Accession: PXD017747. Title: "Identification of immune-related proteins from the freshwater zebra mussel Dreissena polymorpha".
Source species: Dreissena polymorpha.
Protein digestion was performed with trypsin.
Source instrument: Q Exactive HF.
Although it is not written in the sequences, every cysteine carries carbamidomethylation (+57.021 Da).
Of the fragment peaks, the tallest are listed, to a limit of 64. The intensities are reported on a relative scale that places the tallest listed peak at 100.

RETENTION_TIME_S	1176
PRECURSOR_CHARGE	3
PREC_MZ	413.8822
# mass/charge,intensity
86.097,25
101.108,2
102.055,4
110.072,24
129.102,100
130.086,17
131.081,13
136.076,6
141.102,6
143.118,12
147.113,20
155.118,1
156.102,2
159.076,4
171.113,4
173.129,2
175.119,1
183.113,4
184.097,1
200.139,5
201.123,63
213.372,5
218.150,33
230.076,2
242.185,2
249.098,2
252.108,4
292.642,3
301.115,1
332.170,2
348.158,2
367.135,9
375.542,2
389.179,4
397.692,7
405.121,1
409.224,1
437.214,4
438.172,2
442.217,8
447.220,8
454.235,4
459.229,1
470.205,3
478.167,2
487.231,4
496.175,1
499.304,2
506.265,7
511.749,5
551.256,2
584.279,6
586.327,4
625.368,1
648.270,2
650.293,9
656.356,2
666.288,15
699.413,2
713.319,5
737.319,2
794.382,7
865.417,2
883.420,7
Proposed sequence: DLKGLEHNDAK
Conf.: firm
Runners-up: none
Mods: none
Molecular formula: C52H86N16O19
Precursor mass error: -0.6 ppm
Bonds covered: 9 of 10
Measured neutral mass: 1238.625 Da
Stretches of unproven order: G4-L5
Interpreted peaks: 86.097 -> imm L/I; 101.108 -> imm K; 102.055 -> imm E; 110.072 -> imm H; 129.102 -> y1-H2O; 130.086 -> y1-NH3; 143.118 -> int. GL-CO; 147.113 -> y1; 171.113 -> int. GL; 200.139 -> y2-H2O; 201.123 -> a2; 218.150 -> y2; 230.076 -> int. ND; 242.185 -> int. LK; 252.108 -> int. HN; 292.642 -> y5^2; 301.115 -> int. NDA; 348.158 -> y6-H2O^2; 367.135 -> int. HND; 375.542 -> y10^3; 437.214 -> int. GLEH; 438.172 -> int. HNDA; 442.217 -> y8^2; 447.220 -> y4; 454.235 -> b8^2; 496.175 -> int. EHND; 506.265 -> y9^2; 511.749 -> b9^2; 584.279 -> y5; 656.356 -> b6; 713.319 -> y6; 865.417 -> y8-H2O; 883.420 -> y8